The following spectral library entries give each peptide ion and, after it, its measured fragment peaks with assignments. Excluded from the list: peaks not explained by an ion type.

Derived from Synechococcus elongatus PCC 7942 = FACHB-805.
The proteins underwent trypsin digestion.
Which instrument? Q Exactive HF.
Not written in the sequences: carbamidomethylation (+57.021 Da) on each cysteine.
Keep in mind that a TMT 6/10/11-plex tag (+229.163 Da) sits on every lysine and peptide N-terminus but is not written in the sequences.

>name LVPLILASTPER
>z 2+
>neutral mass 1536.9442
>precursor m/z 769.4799
"ProductMz","I [%]","ion"
"112.087","5.7","imm. R-NH3"
"157.134","4.3","int. LA-CO"
"158.093","9.3","y1-NH3"
"169.134","4.8","int. VP-CO"
"175.119","47.9","y1"
"183.149","8.4","int. PL-CO"
"185.129","3.6","int. LA"
"197.129","6.1","int. VP"
"199.108","5.5","int. TP"
"211.144","14.0","int. PL"
"227.103","7.5","int. PE"
"230.170","100.0","cleaved tag"
"315.260","32.3","a1"
"324.228","10.7","int. PLI"
"343.254","90.8","b1"
"384.188","15.2","y3-NH3"
"401.215","7.2","y3"
"414.328","13.4","a2"
"437.312","5.0","int. PLIL"
"442.323","46.6","b2"
"508.350","3.8","int. PLILA"
"652.460","11.1","b4"
"660.331","4.6","y6"
"765.544","12.5","b5"
"773.416","6.2","y7"
"878.628","4.7","b6"
"886.500","4.2","y8"
"999.585","3.2","y9"
"1096.637","58.7","y10"
"1195.705","14.7","y11"
P(correct): 99%

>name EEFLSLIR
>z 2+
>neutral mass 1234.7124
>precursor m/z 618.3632
"ProductMz","I [%]","ion"
"112.087","9.4","imm. R-NH3"
"120.081","25.6","imm. F"
"157.109","4.0","y1-H2O"
"158.093","18.3","y1-NH3"
"173.129","4.2","int. LS-CO"
"175.119","100.0","y1"
"201.124","6.3","int. LS"
"230.170","73.9","cleaved tag"
"271.177","14.6","y2-NH3"
"277.118","3.8","int. EF"
"288.203","6.8","y2"
"301.207","4.1","y5²⁺"
"331.218","11.7","a1"
"359.213","14.5","b1"
"460.261","5.9","a2"
"488.256","23.7","b2"
"488.319","6.1","y4"
"601.404","4.3","y5"
"607.329","7.3","a3"
"609.358","5.2","p-H2O²⁺"
"635.324","35.5","b3"
"720.413","4.7","a4"
"748.408","27.5","b4"
"748.471","13.6","y6"
"807.445","5.5","a5"
"817.430","28.5","b5-H2O"
"835.440","47.5","b5"
"877.514","16.3","y7"
"920.530","5.3","a6"
"930.513","11.1","b6-H2O"
"948.524","12.4","b6"
P(correct): 99%

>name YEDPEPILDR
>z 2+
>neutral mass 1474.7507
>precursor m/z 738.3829
"ProductMz","I [%]","ion"
"112.087","8.2","imm. R-NH3"
"136.076","18.0","imm. Y"
"158.093","18.3","y1-NH3"
"175.119","100.0","y1"
"183.149","25.4","int. PI-CO"
"211.144","15.4","int. PI"
"227.103","8.4","int. PE"
"230.170","95.9","cleaved tag"
"273.120","7.7","y2-NH3"
"290.146","4.9","y2"
"324.228","5.5","int. PIL"
"365.239","9.5","a1"
"386.203","6.6","y3-NH3"
"393.234","11.7","b1"
"439.255","6.4","int. PILD"
"494.281","5.0","a2"
"522.276","14.5","b2"
"596.342","6.8","y5-NH3"
"613.367","38.9","y5"
"637.303","78.0","b3"
"835.402","9.1","a5"
"839.462","96.9","y7"
"863.396","28.8","b5"
P(correct): 99%

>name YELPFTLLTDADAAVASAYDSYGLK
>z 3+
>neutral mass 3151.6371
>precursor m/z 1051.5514
"ProductMz","I [%]","ion"
"120.081","10.6","imm. F"
"136.076","23.1","imm. Y"
"143.118","9.5","int. AV-CO"
"159.076","7.2","int. AS"
"171.113","7.4","int. AV"
"183.149","8.9","int. LP-CO"
"187.071","8.9","int. DA"
"197.129","7.3","int. TL-H2O"
"211.144","7.6","int. LP"
"215.139","11.1","int. TL"
"217.082","16.7","int. TD"
"227.176","6.2","int. LL"
"230.170","56.3","cleaved tag"
"258.109","9.4","int. ADA"
"288.119","7.9","int. TDA"
"302.098","7.8","int. DAD"
"312.155","8.2","int. LTD-H2O"
"330.166","7.1","int. LTD"
"376.276","100.0","y1"
"393.233","5.6","b1"
"403.146","17.7","int. TDAD"
"489.360","19.2","y2"
"522.276","29.8","b2"
"546.382","52.2","y3"
"607.366","6.0","a3"
"635.360","77.7","b3"
"709.445","21.0","y4"
"796.477","40.2","y5"
"879.482","31.8","b5"
"911.504","21.2","y6"
"962.520","37.1","b6-H2O"
"980.530","53.9","b6"
"1074.568","33.6","y7"
"1093.614","45.3","b7"
"1145.604","14.3","y8"
"1206.698","30.5","b8"
"1232.637","24.2","y9"
"1303.674","26.4","y10"
"1402.743","7.9","y11"
P(correct): 99%

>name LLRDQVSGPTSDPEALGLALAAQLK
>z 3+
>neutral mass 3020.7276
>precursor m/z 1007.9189
"ProductMz","I [%]","ion"
"157.134","3.9","int. AL-CO"
"171.113","5.5","int. LG"
"185.129","7.5","int. AL"
"199.108","6.0","int. PT"
"200.103","3.3","int. AQ"
"227.103","12.8","int. PE"
"230.171","38.6","cleaved tag"
"242.150","7.7","int. QL"
"256.166","3.4","int. ALA"
"298.140","14.9","int. PEA"
"313.187","4.0","int. AQL"
"315.260","3.4","a1"
"343.255","6.0","b1"
"355.234","3.3","b4-H2O²⁺"
"364.237","4.6","b4²⁺"
"376.276","47.9","y1"
"384.224","2.8","int. LAAQ"
"401.167","4.3","int. PTSD"
"489.360","30.7","y2"
"549.828","2.9","b8²⁺"
"598.355","2.9","b9²⁺"
"600.392","6.3","y3-NH3"
"617.419","20.9","y3"
"648.877","4.6","b10²⁺"
"688.456","34.0","y4"
"692.395","4.0","b11²⁺"
"727.467","8.7","b4"
"740.902","10.0","b12-H2O²⁺"
"749.907","100.0","b12²⁺"
"759.493","34.0","y5"
"798.434","4.0","b13²⁺"
"838.499","3.2","b5-NH3"
"853.948","3.7","b14-H2O²⁺"
"862.955","28.4","b14²⁺"
"872.577","22.1","y6"
"898.473","20.7","b15²⁺"
"926.598","5.2","a6"
"937.566","3.1","b6-NH3"
"943.614","21.2","y7"
"954.594","5.6","b6"
"955.016","9.2","b16²⁺"
"983.527","21.0","b17²⁺"
"1040.069","6.8","b18²⁺"
"1041.628","3.8","b7"
"1056.699","4.5","y8"
"1075.587","5.1","b19²⁺"
"1098.647","4.1","b8"
"1113.720","16.3","y9"
"1226.806","5.5","y10"
"1498.808","24.5","b12"
"1523.938","4.8","y13"
P(correct): 99%